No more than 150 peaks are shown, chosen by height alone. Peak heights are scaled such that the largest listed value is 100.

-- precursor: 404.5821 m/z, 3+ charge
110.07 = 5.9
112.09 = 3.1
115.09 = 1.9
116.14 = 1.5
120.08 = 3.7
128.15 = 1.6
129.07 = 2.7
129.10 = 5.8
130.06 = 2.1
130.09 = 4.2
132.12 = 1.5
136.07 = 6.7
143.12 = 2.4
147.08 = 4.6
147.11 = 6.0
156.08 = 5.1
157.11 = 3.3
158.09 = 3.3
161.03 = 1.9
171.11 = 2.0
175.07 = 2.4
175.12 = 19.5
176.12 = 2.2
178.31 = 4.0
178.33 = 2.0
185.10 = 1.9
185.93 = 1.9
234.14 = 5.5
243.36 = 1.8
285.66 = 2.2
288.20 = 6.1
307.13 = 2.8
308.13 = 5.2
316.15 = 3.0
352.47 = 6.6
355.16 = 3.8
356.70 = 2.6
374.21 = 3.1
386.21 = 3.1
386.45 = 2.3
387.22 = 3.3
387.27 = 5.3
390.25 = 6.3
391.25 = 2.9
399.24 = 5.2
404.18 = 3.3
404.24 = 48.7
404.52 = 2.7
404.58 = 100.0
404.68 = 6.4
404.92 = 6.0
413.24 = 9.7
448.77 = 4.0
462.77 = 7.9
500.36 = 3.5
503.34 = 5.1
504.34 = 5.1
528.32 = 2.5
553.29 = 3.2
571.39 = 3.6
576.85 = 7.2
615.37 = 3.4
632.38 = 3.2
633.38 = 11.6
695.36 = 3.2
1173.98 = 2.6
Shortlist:
1. RRAGEAALVLR - confident, 99%
Formula: C51H94N20O14; Calculated mass: 1210.7258 Da; Bonds covered: 8 of 10; Observed mass: 1210.724 Da; Order not fixed by the main ion series: A3-E5
Assigned peaks: 175.12: y1, 288.20: y2, 387.27: y3, 500.36: y4, 571.39: y5, 528.32: y10²⁺, 157.11: b2²⁺, 285.66: b5²⁺, 356.70: b7²⁺, 413.24: b8²⁺, 462.77: b9²⁺, 158.09: y1-NH3, 553.29: b5-NH3, 695.36: b7-NH3, 404.58: p³⁺, 112.09: imm R-NH3, 176.12: y1 iso1, 404.92: p³⁺ iso1

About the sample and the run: The study's record names Yarrowia lipolytica and Rhodotorula toruloides. Conditions of this sample: strain: IFO0880; material: cells; method: label-free data-dependent acquisition, Orbitrap Fusion Lumos. The digestion used trypsin. MS2 fragmentation method: HCD.